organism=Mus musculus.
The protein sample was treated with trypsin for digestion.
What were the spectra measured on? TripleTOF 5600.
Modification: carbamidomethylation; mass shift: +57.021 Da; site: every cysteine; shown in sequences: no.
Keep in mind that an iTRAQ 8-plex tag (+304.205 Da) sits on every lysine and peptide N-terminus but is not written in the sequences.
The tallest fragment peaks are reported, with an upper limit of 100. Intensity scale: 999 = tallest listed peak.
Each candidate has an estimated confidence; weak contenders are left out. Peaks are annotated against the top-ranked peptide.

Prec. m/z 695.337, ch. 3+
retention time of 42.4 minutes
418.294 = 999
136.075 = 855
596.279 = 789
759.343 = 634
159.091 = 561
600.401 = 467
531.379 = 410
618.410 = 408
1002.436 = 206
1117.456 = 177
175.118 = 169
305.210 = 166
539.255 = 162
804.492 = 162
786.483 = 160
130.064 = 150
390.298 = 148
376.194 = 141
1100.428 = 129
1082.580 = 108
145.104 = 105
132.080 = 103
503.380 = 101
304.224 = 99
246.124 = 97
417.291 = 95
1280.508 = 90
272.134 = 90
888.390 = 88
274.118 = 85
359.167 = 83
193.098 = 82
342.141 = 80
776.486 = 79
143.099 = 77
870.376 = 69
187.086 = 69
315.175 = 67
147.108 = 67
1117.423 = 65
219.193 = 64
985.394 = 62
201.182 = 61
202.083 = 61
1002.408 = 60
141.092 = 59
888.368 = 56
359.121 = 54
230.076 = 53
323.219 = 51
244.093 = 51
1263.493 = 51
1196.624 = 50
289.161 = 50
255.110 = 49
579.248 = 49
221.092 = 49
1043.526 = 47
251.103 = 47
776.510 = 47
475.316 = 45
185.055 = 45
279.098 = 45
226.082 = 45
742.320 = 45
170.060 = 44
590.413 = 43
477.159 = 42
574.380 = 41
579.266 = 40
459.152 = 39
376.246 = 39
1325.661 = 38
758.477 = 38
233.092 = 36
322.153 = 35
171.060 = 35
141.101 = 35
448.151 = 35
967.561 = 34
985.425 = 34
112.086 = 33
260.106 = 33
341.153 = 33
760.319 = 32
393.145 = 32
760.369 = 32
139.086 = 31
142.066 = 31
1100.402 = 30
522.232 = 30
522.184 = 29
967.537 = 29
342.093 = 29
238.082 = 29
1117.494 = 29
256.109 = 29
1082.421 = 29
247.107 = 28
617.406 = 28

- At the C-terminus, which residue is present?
  Arginine, written R.

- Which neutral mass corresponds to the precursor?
  2082.989 Da, where the mass equals 3 times (m/z − 1.00728).

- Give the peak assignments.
  112.086 imm(R-NH3)
136.075 imm(Y)
159.091 imm(W)
175.118 y1
193.098 int(YG-CO)
202.083 int(SN)
221.092 int(YG)
226.082 int(NE-H2O)
230.076 int(DN)
233.092 int(YS-H2O)
244.093 int(NE)
246.124 int(SW-CO)
251.103 int(YS)
256.109 int(SW-H2O)
272.134 y2-NH3
274.118 int(SW)
279.098 int(YD)
289.161 y2
305.210 tag ion
359.121 int(DNE)
359.167 y3-NH3
376.194 y3
390.298 a1
418.294 b1
503.380 a2
522.184 int(YDNE)
522.232 y4-NH3
531.379 b2
539.255 y4
579.248 y5-NH3
590.413 a3
596.279 y5
600.401 b3-H2O
618.410 b3
742.320 y6-NH3
759.343 y6
786.483 b4-H2O
804.492 b4
870.376 y7-H2O
888.390 y7
967.561 b5
985.394 y8-NH3
1002.436 y8
1082.580 b6
1100.428 y9-NH3
1117.456 y9
1196.624 b7
1263.493 y10-NH3
1280.508 y10
1325.661 b8

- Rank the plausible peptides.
  LISWYDNEYGYSNR (confidence 99%)

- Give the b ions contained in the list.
  b1, b2, b3, b4, b5, b6, b7 and b8.

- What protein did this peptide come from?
  Glyceraldehyde-3-phosphate dehydrogenase (Gapdh, P16858), residues 308 to 321 (other genes whose proteins hold it: 3).

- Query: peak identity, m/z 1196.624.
  The ion b7 gives the peak at m/z 1196.624; it corresponds to the first 7 residues (LISWYDN), charge 1+.

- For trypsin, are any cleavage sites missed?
  None.